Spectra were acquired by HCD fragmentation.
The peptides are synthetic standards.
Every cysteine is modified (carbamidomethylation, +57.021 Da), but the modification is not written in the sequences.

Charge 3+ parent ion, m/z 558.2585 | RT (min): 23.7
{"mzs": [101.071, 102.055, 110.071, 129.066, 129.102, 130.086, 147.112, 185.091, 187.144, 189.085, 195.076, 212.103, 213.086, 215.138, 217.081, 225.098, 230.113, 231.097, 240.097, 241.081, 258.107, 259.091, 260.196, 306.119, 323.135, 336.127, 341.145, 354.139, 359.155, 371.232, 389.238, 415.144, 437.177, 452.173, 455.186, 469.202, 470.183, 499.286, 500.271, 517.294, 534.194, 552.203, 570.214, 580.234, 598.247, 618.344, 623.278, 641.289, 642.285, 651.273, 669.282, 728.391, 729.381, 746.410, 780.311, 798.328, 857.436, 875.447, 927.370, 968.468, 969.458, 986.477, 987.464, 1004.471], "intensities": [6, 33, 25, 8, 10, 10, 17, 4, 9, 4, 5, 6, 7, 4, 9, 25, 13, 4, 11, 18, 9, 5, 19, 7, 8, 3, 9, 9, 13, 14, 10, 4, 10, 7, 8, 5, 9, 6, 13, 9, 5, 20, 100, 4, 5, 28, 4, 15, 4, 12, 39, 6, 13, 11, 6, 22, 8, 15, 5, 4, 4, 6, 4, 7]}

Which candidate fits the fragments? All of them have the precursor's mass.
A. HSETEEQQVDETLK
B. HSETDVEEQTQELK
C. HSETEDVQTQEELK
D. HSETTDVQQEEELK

Best fit: B

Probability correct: 99%
Marked peaks: 147.112 y1 | 260.196 y2 | 389.238 y3 | 517.294 y4 | 618.344 y5 | 746.410 y6 | 875.447 y7 | 225.098 b2 | 354.139 b3 | 455.186 b4 | 570.214 b5 | 669.282 b6 | 798.328 b7 | 927.370 b8 | 129.102 y1-H2O | 130.086 y1-NH3 | 371.232 y3-H2O | 499.286 y4-H2O | 500.271 y4-NH3 | 728.391 y6-H2O | 729.381 y6-NH3 | 857.436 y7-H2O | 986.477 y8-H2O | 987.464 y8-NH3 | 336.127 b3-H2O | 437.177 b4-H2O | 552.203 b5-H2O | 651.273 b6-H2O | 780.311 b7-H2O | 641.289 a6 | 189.085 SE-CO internal | 212.103 QT-H2O internal | 213.086 ET-H2O internal | 217.081 SE internal | 230.113 QT internal | 231.097 ET internal | 240.097 EQ-H2O internal | 241.081 EE-H2O internal | 258.107 EQ internal | 259.091 EE internal | 341.145 EQT-H2O internal | 359.155 EQT internal | 101.071 immonium Q | 102.055 immonium E | 110.071 immonium H